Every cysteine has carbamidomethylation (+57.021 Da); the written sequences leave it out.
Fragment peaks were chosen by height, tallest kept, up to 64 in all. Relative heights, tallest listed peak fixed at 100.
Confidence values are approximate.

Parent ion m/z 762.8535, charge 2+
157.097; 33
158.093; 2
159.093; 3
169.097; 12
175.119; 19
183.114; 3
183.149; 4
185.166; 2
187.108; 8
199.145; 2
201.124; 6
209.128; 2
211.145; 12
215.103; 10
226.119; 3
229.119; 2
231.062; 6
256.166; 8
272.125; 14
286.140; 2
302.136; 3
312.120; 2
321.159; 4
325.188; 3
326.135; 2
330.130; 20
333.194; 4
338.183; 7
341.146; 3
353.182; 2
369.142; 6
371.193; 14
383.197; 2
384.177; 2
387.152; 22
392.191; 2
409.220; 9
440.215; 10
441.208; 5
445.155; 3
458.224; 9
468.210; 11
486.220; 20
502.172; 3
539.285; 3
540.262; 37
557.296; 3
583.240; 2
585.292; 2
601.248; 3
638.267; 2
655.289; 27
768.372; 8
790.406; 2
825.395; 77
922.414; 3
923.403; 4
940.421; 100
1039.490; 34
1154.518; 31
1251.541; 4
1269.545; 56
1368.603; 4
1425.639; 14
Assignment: VGVDDVDGIDMAYR (high, 99%)
Modified residues: none; Molecular formula: C64H101N17O24S; Theoretical neutral mass: 1523.6926 Da; Matched intensity: 87%; Protein match: Alanine--tRNA ligase, cytoplasmic (P21894); Taxon: Bombyx mori; Order taken from the database: none
Assigned peaks:
157.097; 33 "b2"
158.093; 2 "y1-NH3"
159.093; 3 "?"
169.097; 12 "?"
175.119; 19 "y1"
183.114; 3 "?"
183.149; 4 "?"
185.166; 2 "?"
187.108; 8 "int VD-CO"
199.145; 2 "?"
201.124; 6 "int ID-CO"
209.128; 2 "?"
211.145; 12 "?"
215.103; 10 "int VD"
226.119; 3 "?"
229.119; 2 "int ID"
231.062; 6 "int DD"
256.166; 8 "b3"
272.125; 14 "int GVD"
286.140; 2 "int DGI"
302.136; 3 "?"
312.120; 2 "?"
321.159; 4 "y2-NH3"
325.188; 3 "?"
326.135; 2 "?"
330.130; 20 "int VDD"
333.194; 4 "?"
338.183; 7 "y2"
341.146; 3 "?"
353.182; 2 "b4-H2O"
369.142; 6 "?"
371.193; 14 "b4"
383.197; 2 "?"
384.177; 2 "?"
387.152; 22 "int GVDD"
392.191; 2 "y3-NH3"
409.220; 9 "y3"
440.215; 10 "?"
441.208; 5 "?"
445.155; 3 "int DDVD"
458.224; 9 "a5"
468.210; 11 "b5-H2O"
486.220; 20 "b5"
502.172; 3 "?"
539.285; 3 "?"
540.262; 37 "y4"
557.296; 3 "a6"
583.240; 2 "?"
585.292; 2 "b6"
601.248; 3 "?"
638.267; 2 "y5-NH3"
655.289; 27 "y5"
768.372; 8 "y6"
790.406; 2 "?"
825.395; 77 "y7"
922.414; 3 "y8-H2O"
923.403; 4 "y8-NH3"
940.421; 100 "y8"
1039.490; 34 "y9"
1154.518; 31 "y10"
1251.541; 4 "y11-H2O"
1269.545; 56 "y11"
1368.603; 4 "y12"
1425.639; 14 "y13"

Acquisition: The biological material was derived from Bombyx mori. Conditions of this sample: material: whole animal; time: egg, freshly laid (white); stage: egg. The peptides result from digestion with trypsin. Measured on Orbitrap Exploris 480 (HCD).